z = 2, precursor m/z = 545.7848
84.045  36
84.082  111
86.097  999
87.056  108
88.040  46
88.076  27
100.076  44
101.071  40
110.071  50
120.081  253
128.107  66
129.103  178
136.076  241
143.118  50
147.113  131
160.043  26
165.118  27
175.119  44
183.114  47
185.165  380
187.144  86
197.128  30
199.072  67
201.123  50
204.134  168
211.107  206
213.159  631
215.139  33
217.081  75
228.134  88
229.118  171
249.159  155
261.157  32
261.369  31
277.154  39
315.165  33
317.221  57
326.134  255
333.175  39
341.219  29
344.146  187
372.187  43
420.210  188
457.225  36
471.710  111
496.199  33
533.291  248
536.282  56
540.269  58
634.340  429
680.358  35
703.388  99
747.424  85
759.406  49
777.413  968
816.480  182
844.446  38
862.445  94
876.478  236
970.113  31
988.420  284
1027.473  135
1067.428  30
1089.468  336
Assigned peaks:
ion	m/z
y1 +K	147.11
y2 +G	204.13
y3 +E	333.18
y4 +S	420.21
y5 +L	533.29
y6 +T	634.34
y7 +L	747.42
y8 +D	862.45
b2 +[+27.9949]-VT	229.12
b3 +D	344.15
b4 +L	457.23
y1-H2O	129.10
y3-H2O	315.17
y8-H2O	844.45
b2-H2O	211.11
b3-H2O	326.13
b5-H2O	540.27
a1	100.08
a2	201.12
immonium E-H2O	84.05
immonium K-NH3	84.08
immonium L/I	86.10
immonium D	88.04
Suggested sequence: [+27.9949]-VTDLTLSEGK 70%; else VT[+27.9949]DLTLSEGK 20%
Source protein: Hypothetical lipoprotein (Fjoh_0405, A5FMX3)

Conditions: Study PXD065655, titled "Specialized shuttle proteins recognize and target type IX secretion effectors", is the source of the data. Sample from Flavobacterium johnsoniae. Conditions of this sample: strain: CJ1827 (streptomycin-resistant derivative of ATCC 17061); material: cell lysate; medium: Casitone Yeast Extract (CYE); extract: anti-GFP co-immunoprecipitation after DSSO cross-linking. Digested with trypsin. These spectra were measured on Q Exactive Plus. Fragment m/z values are singly charged equivalents where a charge could be assigned, and as recorded otherwise.